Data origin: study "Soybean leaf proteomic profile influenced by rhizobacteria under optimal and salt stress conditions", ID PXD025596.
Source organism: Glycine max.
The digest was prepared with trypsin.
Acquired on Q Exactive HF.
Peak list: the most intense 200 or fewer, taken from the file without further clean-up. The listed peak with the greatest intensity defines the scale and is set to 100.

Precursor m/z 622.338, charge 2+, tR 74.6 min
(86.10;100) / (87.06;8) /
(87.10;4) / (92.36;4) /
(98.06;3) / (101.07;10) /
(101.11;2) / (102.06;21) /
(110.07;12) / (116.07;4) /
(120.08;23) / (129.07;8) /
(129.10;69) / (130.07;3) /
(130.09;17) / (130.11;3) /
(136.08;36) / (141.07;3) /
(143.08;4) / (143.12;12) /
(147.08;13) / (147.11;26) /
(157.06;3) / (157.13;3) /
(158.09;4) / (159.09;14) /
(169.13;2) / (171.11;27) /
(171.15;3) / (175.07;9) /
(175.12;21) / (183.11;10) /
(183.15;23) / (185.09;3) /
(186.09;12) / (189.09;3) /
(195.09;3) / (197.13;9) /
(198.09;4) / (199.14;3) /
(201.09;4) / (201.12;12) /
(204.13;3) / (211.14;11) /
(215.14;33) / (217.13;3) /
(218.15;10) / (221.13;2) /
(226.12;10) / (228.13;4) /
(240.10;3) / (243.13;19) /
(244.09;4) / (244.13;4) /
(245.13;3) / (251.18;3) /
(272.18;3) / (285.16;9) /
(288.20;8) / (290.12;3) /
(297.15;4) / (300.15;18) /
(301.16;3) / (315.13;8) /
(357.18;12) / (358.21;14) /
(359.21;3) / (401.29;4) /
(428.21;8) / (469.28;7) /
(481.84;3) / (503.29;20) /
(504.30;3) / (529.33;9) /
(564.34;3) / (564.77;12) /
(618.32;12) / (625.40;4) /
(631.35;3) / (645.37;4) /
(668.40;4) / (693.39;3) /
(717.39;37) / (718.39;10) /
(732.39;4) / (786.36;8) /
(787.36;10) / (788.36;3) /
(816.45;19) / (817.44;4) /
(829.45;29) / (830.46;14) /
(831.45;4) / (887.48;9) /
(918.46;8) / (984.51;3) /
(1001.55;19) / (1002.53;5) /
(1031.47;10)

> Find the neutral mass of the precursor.
Neutral mass: 1242.661 Da; formula: (m/z − 1.00728) × 2.

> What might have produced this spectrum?
IENAVVDTLNR (firm)

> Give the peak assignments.
mz,ion
86.10,Imm-L/I
717.39,y6
215.14,a2
175.12,y1
102.06,Imm-E
503.29,y4
243.13,b2
1001.55,y9
816.45,y7
618.32,y5
357.18,b3
718.39,y6 iso1
887.48,y8
285.16,int NAV
315.13,int ENA
428.21,b4
87.06,Imm-N
158.09,y1-NH3
87.10,Imm-L/I iso1
504.30,y4 iso1
984.51,y9-NH3

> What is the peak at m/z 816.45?
At m/z 816.45 the ion is y7, which denotes the last 7 residues (VVDTLNR), charge 1+.

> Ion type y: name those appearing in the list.
y1, y4, y5, y6, y7, y8 and y9.

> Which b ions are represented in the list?
b2, b3 and b4.